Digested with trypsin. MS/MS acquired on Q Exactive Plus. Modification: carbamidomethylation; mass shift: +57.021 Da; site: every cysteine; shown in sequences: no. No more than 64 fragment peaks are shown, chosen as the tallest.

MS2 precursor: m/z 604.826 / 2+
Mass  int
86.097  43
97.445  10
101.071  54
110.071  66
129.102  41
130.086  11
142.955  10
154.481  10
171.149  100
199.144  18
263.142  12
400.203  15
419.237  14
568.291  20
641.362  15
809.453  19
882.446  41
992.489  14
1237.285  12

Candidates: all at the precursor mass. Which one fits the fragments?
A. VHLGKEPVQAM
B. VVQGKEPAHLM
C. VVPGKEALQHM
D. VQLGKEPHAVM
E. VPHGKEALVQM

Choice B, VVQGKEPAHLM.

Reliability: high
Assignments:
| m/z | ion |
|---|---|
| 86.097 | Imm-L/I |
| 101.071 | Imm-Q |
| 110.071 | Imm-H |
| 171.149 | a2 |
| 199.144 | b2 |
| 263.142 | y2 |
| 400.203 | y3 |
| 419.237 | int(PAHL) |
| 568.291 | y5 |
| 641.362 | b6 |
| 809.453 | b8 |
| 882.446 | y8 |
| 992.489 | y9-H2O |